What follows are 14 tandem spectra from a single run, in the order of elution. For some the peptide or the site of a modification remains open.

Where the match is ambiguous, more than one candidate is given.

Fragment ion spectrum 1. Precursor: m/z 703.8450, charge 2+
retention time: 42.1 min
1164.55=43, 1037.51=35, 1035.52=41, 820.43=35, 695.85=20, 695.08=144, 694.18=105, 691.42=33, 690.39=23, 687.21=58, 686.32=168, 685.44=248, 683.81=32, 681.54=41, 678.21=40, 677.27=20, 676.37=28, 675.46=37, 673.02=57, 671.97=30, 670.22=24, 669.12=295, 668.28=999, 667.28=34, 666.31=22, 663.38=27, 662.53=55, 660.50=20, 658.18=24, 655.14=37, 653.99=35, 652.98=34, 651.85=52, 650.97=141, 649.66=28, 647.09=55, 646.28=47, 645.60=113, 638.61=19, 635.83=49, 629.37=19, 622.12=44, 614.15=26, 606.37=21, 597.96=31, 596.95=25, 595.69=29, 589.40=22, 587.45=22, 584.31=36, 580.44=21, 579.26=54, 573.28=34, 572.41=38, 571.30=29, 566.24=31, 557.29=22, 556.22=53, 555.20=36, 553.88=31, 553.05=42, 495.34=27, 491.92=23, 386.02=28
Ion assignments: y5 = 579.26 | y5 M+1 = 580.44 | y6-NH3 = 690.39 | precursor-H2O^2+ = 695.08 | y7 = 820.43 | y9 = 1035.52 | y10 = 1164.55
Peptide candidates:
1. LEESQLQTAMEK (prob. 90%)
Formula: C58H99N15O23S; Theoretical neutral mass: 1405.6759 Da; Share of listed intensity explained: 9%; Bond coverage: 4 of 11

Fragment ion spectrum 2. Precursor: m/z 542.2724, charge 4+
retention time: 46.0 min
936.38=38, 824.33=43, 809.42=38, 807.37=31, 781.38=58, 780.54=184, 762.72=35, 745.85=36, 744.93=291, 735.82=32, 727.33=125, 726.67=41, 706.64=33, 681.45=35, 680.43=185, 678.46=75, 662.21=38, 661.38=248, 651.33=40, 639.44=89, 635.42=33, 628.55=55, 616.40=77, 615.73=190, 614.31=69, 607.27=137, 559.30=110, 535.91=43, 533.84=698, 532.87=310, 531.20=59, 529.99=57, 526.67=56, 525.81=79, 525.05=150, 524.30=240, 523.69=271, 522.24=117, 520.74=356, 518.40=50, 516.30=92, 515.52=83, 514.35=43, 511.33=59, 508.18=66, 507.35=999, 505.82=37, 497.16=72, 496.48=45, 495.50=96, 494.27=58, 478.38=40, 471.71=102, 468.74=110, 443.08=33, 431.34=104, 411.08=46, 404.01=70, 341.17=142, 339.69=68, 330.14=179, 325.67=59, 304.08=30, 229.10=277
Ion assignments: b8^2+ = 468.74 | b4 = 494.27 | y8^2+ = 495.50 | b9-H2O^2+ = 516.30 | y13^3+ = 520.74 | y9^2+ = 559.30 | b5 = 607.27 | y10^2+ = 615.73 | b6-NH3 = 661.38 | b6-NH3 M+1 = 662.21 | b6 = 678.46 | y11^2+ = 680.43 | y12^2+ = 744.93 | y13^2+ or b13-H2O^2+ = 780.54 | b7 = 807.37 | b8 = 936.38
Peptide candidates:
1. NHEILAEEIQERDEEALK (prob. 95%)
Formula: C91H148N26O35; Theoretical neutral mass: 2165.0600 Da; Share of listed intensity explained: 29%; Bond coverage: 7 of 17

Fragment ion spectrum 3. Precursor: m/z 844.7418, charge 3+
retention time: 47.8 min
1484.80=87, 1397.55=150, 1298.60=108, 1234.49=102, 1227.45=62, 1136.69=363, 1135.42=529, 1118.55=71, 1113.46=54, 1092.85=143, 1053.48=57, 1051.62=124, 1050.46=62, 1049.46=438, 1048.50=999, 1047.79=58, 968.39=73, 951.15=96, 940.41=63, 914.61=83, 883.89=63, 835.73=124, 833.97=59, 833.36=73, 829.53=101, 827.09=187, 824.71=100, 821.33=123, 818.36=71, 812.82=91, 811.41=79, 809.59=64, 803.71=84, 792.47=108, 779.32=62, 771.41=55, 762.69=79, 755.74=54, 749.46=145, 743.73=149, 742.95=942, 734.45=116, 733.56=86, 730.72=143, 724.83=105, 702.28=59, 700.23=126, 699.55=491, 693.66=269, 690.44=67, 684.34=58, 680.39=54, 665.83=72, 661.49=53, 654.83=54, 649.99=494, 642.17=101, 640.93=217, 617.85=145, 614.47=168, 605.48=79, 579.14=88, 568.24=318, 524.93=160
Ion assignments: y11^2+ = 524.93 | y12^2+ = 568.24 | y6 = 579.14 | b13^2+ = 614.47 | y13^2+ = 617.85 | b14-H2O^2+ = 640.93 | b14^2+ = 649.99 | b15-H2O^2+ = 690.44 | b15^2+ = 699.55 | b16^2+ = 742.95 | y8 = 779.32 | y9-H2O = 818.36 | y10 = 951.15 | b21-H2O^2+ = 968.39 | y11 = 1048.50 | y11 M+1 = 1049.46 | b23^2+ = 1092.85 | y12-NH3 = 1118.55 | y12 = 1135.42 | b24^2+ = 1136.69 | b13 = 1227.45 | y13 = 1234.49 | b14 = 1298.60 | b15 = 1397.55 | b16 = 1484.80
Peptide candidates:
1. STLAGHGGYVNAVAVSPDGSLC[+57.0215]ASGGK (prob. 90%)
Formula: C106H170N32O38S; Theoretical neutral mass: 2531.2075 Da; Share of listed intensity explained: 64%; Bond coverage: 9 of 26

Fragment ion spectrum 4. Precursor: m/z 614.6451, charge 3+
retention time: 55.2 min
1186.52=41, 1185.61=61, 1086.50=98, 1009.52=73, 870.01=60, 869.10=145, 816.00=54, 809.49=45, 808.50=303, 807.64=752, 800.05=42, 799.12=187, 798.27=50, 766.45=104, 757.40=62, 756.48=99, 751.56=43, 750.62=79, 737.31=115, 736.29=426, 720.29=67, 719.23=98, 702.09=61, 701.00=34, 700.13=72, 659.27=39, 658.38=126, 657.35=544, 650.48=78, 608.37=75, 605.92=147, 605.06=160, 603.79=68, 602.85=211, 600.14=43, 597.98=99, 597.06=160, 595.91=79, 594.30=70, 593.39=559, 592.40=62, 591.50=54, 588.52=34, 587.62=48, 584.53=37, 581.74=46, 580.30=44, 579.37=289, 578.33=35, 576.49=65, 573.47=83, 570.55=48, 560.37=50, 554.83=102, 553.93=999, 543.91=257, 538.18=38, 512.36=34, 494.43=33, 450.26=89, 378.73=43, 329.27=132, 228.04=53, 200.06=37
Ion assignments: y7^2+ = 329.27 | y8^2+ = 378.73 | b9^2+ = 494.43 | b10^2+ = 543.91 | y12^2+ = 553.93 | y6 = 560.37 | b11^2+ = 593.39 | b5 = 608.37 | y7 = 657.35 | y7 M+1 = 658.38 | b6-NH3 = 719.23 | b6 = 736.29 | b6 M+1 = 737.31 | y11 = 1009.52 | b10 = 1086.50 | b11 = 1185.61 | b11 M+1 = 1186.52
Peptide candidates:
1. C[+57.0215]GINYQPPGVVPGGDLAK (prob. 90%)
Formula: C81H128N22O25S; Theoretical neutral mass: 1840.9142 Da; Share of listed intensity explained: 45%; Bond coverage: 7 of 17

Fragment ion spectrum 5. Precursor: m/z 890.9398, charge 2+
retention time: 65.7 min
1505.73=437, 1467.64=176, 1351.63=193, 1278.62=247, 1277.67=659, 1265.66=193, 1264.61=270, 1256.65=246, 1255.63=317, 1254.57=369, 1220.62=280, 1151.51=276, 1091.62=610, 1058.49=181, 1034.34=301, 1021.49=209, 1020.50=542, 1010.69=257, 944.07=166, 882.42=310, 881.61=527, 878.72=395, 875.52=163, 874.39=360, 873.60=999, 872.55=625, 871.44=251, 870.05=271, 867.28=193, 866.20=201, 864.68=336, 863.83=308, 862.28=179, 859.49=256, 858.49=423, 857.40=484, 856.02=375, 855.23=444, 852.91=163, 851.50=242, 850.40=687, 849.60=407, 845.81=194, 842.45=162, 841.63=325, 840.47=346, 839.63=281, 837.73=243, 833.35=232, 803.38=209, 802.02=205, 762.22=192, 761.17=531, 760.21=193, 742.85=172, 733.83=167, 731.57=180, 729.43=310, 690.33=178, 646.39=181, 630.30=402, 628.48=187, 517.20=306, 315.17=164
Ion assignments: y3 = 315.17 | y5 = 517.20 | y6 = 630.30 | b6 = 690.33 | y7 = 729.43 | b7 = 761.17 | b7 M+1 = 762.22 | y8 = 857.40 | precursor-H2O^2+ = 881.61 | y9 = 1020.50 | y9 M+1 = 1021.49 | y10 = 1091.62 | b10 = 1151.51 | y11 = 1220.62 | b11 = 1264.61 | b11 M+1 = 1265.66 | y12 = 1277.67 | y12 M+1 = 1278.62 | b12 = 1351.63 | y14 = 1505.73
Peptide candidates:
1. FQDLGEAYQVLSDPAK (prob. 99%)
Formula: C80H121N19O27; Theoretical neutral mass: 1779.8679 Da; Share of listed intensity explained: 35%; Bond coverage: 11 of 15

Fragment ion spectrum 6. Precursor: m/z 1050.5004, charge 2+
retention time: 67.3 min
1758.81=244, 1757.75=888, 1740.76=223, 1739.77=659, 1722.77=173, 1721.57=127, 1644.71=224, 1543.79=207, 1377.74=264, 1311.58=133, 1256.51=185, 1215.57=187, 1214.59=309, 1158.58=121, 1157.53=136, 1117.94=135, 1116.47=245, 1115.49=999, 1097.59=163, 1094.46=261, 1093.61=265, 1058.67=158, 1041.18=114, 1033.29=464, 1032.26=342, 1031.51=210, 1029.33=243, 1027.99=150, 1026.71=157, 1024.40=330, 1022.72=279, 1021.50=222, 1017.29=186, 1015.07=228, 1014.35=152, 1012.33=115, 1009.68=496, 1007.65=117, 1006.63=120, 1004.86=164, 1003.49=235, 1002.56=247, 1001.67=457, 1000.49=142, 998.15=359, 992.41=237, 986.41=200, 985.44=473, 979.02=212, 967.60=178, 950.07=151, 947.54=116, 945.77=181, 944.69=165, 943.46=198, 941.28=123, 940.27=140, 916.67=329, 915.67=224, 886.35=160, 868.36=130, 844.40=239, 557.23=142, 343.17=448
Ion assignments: y3 = 343.17 | y5 = 557.23 | y8 = 844.40 | b7-H2O = 868.36 | b7 = 886.35 | y9 = 943.46 | b8 = 985.44 | b8 M+1 = 986.41 | y18^2+ = 1015.07 | b9-H2O = 1024.40 | y11 = 1115.49 | y11 M+1 = 1116.47 | b10 = 1157.53 | b10 M+1 = 1158.58 | y12 = 1214.59 | y12 M+1 = 1215.57 | b11 = 1256.51 | y13 = 1377.74 | b15 = 1644.71 | b16-H2O = 1739.77 | b16-H2O M+1 = 1740.76 | b16 = 1757.75 | b16 M+1 = 1758.81
Peptide candidates:
1. AMLDEYYVGDVDTATIPAR (prob. 99%)
Formula: C92H142N22O32S; Theoretical neutral mass: 2098.9881 Da; Share of listed intensity explained: 46%; Bond coverage: 9 of 18

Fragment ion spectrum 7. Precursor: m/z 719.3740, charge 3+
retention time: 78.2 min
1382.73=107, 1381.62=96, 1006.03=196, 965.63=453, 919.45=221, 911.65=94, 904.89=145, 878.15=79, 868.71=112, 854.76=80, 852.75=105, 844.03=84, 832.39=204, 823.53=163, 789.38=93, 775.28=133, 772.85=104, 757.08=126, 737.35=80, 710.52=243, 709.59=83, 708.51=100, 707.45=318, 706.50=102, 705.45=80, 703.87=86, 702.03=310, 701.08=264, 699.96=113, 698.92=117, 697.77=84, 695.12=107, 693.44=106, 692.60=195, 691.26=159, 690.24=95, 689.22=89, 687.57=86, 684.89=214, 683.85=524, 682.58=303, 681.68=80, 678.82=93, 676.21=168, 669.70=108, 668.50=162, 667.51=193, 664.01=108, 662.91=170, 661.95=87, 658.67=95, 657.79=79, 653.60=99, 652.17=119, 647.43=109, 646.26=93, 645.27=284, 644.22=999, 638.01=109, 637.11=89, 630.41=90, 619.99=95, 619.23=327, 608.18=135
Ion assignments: b12^2+ = 619.23 | y5 = 644.22 | y5 M+1 = 645.27 | b13^2+ = 662.91 | y12^2+ = 667.51 | b14-H2O^2+ = 682.58 | b14^2+ = 691.26 | b15^2+ = 757.08 | y6 = 775.28 | b8 = 823.53 | y7 = 832.39 | y16^2+ = 852.75 | b18^2+ = 911.65 | y8 = 919.45 | y18^2+ = 965.63 | b14 = 1381.62
Peptide candidates:
1. LLPEATVVAEDVSGMPVLC[+57.0215]R (prob. 60%)
2. ILPEATVVAEDVSGMPVLC[+57.0215]R (prob. 25%)

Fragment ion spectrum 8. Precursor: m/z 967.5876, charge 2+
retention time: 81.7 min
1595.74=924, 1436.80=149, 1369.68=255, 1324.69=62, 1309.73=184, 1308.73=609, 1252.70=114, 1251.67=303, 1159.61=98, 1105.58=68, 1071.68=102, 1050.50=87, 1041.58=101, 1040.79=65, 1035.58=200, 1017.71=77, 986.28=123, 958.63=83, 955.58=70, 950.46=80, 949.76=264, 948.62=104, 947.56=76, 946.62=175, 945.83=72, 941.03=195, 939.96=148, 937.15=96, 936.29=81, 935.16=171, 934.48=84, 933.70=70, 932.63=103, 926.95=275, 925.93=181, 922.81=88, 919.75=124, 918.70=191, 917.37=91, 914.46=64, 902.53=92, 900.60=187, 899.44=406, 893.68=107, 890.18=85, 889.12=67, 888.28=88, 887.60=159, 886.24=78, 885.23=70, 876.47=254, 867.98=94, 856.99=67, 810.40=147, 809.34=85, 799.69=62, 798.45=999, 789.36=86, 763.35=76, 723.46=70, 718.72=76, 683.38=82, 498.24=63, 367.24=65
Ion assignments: b4-H2O = 367.24 | b5 = 498.24 | b7 = 683.38 | b8-NH3 = 763.35 | y17^2+ = 867.98 | b9-NH3 = 876.47 | y8 = 899.44 | y8 M+1 = 900.60 | b10-H2O = 946.62 | precursor-H2O^2+ = 958.63 | b11-H2O = 1017.71 | b11 = 1035.58 | y10 = 1041.58 | y12 = 1251.67 | y12 M+1 = 1252.70 | y13 = 1308.73 | y13 M+1 = 1309.73 | y14 = 1436.80
Peptide candidates:
1. SLLALQGPLAAPTLQVLTK (prob. 90%)
Formula: C89H156N22O25; Theoretical neutral mass: 1933.1612 Da; Share of listed intensity explained: 32%; Bond coverage: 6 of 18

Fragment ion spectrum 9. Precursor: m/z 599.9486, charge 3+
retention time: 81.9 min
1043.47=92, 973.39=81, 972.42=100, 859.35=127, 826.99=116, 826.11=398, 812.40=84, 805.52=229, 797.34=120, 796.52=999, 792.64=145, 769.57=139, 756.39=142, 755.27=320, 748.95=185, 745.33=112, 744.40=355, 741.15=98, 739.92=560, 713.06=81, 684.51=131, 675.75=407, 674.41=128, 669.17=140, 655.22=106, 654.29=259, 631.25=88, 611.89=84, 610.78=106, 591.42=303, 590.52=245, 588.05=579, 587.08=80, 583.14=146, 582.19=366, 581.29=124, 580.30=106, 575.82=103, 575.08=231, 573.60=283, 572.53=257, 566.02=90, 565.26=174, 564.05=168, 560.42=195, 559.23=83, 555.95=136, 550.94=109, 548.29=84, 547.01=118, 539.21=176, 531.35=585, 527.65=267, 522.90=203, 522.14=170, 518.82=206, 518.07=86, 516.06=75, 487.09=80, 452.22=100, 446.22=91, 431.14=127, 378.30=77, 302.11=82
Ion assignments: b3 = 302.11 | y6^2+ = 378.30 | b4 = 431.14 | y3 = 452.22 | b9^2+ = 487.09 | b10^2+ or y4-NH3 = 522.14 | y9^2+ = 527.65 | y4 = 539.21 | b6 = 631.25 | y5 = 654.29 | y5 M+1 = 655.22 | y12^2+ = 684.51 | b7 = 744.40 | b7 M+1 = 745.33 | y13^2+ = 748.95 | y6 = 755.27 | y6 M+1 = 756.39 | y14-H2O^2+ = 796.52 | y14^2+ = 805.52 | b15^2+ = 812.40 | y7 = 826.11 | y7 M+1 = 826.99 | b8 = 859.35 | b9 = 972.42 | b10 = 1043.47
Peptide candidates:
1. GMLEEALDIATDSNYR (prob. 99%)
Formula: C75H120N20O29S; Theoretical neutral mass: 1796.8251 Da; Share of listed intensity explained: 40%; Bond coverage: 12 of 15

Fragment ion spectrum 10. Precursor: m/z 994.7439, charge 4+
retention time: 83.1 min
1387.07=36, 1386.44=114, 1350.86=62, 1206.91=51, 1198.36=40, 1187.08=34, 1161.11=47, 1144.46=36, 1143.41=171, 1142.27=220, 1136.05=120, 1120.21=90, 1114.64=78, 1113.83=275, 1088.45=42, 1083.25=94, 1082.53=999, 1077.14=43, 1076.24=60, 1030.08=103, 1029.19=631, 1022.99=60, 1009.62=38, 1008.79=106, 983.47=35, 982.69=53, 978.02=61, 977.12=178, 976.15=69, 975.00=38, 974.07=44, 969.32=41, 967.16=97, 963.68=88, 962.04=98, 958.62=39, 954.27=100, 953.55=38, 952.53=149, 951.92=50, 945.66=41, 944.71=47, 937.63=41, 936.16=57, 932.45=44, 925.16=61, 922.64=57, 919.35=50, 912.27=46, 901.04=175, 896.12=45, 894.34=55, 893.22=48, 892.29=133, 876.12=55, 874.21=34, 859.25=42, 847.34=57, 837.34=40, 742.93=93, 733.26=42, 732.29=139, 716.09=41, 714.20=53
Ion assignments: b7 = 732.29 | b7 M+1 = 733.26 | y20^3+ = 742.93 | b8 = 892.29 | b8 M+1 = 893.22 | y26^3+ = 963.68 | y18^2+ = 1008.79 | y28^3+ = 1029.19 | y29^3+ = 1082.53 | b10 = 1088.45 | y20^2+ = 1113.83 | y30^3+ = 1120.21 | y21^2+ = 1142.27
Peptide candidates:
1. DGMDEAIC[+57.0215]PVDSFQQGPILDDEINQAIVRPLVHGVK (prob. 90%)
Formula: C172H275N47O57S2; Theoretical neutral mass: 3974.9506 Da; Share of listed intensity explained: 47%; Bond coverage: 7 of 35

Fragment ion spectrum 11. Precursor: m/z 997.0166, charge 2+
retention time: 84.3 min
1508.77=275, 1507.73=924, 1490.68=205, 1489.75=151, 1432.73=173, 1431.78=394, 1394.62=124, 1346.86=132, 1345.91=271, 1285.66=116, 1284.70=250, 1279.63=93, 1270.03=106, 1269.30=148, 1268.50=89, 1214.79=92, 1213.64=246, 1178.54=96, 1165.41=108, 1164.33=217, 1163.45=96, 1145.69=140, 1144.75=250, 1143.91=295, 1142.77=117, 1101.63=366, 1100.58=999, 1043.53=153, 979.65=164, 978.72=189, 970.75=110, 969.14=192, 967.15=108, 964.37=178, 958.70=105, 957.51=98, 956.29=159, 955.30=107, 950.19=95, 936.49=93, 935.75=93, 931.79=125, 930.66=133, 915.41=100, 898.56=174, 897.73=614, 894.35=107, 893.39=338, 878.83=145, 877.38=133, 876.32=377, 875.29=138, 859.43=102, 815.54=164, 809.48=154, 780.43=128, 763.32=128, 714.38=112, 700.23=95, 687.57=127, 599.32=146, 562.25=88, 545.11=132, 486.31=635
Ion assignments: y4 = 486.31 | b5 = 562.25 | y5 = 599.32 | y6 = 714.38 | b7-NH3 = 763.32 | b7 = 780.43 | y7 = 815.54 | b8-NH3 = 876.32 | b8-NH3 M+1 = 877.38 | b8 = 893.39 | b8 M+1 = 894.35 | y9 = 1043.53 | y10 = 1100.58 | y10 M+1 = 1101.63 | b11 = 1178.54 | y11 = 1213.64 | y11 M+1 = 1214.79 | b12 = 1279.63 | y12 = 1284.70 | y12 M+1 = 1285.66 | b13 = 1394.62 | y13 = 1431.78 | y13 M+1 = 1432.73 | b14-H2O = 1489.75 | b14-NH3 = 1490.68 | b14 = 1507.73 | b14 M+1 = 1508.77
Peptide candidates:
1. GYNNIFAIGDITDIPEIK (prob. 99%)
Formula: C91H141N21O29; Theoretical neutral mass: 1992.0204 Da; Share of listed intensity explained: 55%; Bond coverage: 9 of 17

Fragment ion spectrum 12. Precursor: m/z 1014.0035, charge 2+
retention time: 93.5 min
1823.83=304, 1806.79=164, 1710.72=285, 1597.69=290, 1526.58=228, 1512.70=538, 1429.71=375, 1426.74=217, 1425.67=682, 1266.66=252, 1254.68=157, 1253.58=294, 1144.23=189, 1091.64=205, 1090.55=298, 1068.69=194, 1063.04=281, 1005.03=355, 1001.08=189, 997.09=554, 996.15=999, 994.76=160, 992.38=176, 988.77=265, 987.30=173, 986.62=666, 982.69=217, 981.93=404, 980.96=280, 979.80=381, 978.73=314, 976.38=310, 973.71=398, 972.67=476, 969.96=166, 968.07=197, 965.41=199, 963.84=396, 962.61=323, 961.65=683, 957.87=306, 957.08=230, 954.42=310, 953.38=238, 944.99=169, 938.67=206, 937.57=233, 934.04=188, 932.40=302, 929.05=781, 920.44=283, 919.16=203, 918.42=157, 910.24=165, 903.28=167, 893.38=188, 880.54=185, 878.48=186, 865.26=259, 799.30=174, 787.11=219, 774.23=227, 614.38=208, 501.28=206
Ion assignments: y5 = 501.28 | y6 = 614.38 | b9 = 774.23 | y17^2+ = 893.38 | y18^2+ = 929.05 | y9 = 961.65 | y9 M+1 = 962.61 | y19^2+ = 978.73 | precursor-H2O^2+ = 1005.03 | y10 = 1090.55 | y10 M+1 = 1091.64 | y11 = 1253.58 | y11 M+1 = 1254.68 | y13 = 1425.67 | y13 M+1 = 1426.74 | y14 = 1512.70 | b15 = 1526.58 | b16 = 1597.69 | b17 = 1710.72 | b18 = 1823.83
Peptide candidates:
1. AVAGDTSGDYESM[+15.9949]LLALLGK (prob. 99%)
Formula: C87H143N21O32S; Theoretical neutral mass: 2025.9929 Da; Share of listed intensity explained: 36%; Bond coverage: 13 of 19

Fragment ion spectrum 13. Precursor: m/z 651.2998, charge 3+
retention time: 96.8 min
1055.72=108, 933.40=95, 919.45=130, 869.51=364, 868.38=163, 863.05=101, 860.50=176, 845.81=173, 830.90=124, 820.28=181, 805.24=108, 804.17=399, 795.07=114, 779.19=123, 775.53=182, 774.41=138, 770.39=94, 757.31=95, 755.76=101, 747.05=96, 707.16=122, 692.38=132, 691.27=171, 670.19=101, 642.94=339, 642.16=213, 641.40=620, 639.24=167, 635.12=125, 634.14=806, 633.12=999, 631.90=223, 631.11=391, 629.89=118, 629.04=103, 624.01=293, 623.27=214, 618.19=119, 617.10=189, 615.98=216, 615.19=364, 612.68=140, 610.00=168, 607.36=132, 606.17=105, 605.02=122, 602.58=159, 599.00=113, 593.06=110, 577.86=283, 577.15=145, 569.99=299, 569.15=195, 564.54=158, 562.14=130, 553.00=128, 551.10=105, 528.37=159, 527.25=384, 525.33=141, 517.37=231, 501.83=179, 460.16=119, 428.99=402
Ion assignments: b8^2+ = 460.16 | y8^2+ = 517.37 | y10^2+ or y5-H2O = 623.27 | y5 = 641.40 | b6 = 707.16 | y6 or y13^2+ = 804.17 | b7 = 820.28 | y14^2+ = 869.51 | b8 = 919.45
Peptide candidates:
1. DVMDM[+15.9949]VLVTQYFDTMK (prob. 55%)
2. DVM[+15.9949]DMVLVTQYFDTMK (prob. 35%)

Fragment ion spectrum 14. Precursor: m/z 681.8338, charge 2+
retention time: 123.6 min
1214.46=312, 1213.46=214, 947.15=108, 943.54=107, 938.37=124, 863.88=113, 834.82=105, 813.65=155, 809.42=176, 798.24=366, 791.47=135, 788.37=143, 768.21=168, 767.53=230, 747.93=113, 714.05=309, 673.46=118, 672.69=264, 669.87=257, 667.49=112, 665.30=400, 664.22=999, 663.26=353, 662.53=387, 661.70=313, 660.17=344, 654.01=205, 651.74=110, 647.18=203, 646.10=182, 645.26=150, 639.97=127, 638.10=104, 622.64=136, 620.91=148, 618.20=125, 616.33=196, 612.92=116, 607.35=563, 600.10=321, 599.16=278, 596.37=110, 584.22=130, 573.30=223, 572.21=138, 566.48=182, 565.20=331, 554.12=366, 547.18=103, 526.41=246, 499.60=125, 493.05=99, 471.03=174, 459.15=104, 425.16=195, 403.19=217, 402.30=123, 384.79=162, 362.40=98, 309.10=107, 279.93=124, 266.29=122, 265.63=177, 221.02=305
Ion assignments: b4 = 425.16 | y5-H2O = 547.18 | b5 = 554.12 | y5 = 565.20 | precursor-H2O^2+ = 672.69 | b7 = 798.24 | y7 = 809.42 | y8 = 938.37 | b11-H2O = 1213.46 | b11-NH3 = 1214.46
Peptide candidates:
1. [-17.0265]-QELAEMLFQSAL (prob. 90%)
Formula: C61H95N13O20S; Theoretical neutral mass: 1361.6537 Da; Share of listed intensity explained: 18%; Bond coverage: 3 of 11

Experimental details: The protease here was trypsin. Fragmentation | CID. Fragment tolerance: 0.5 m/z.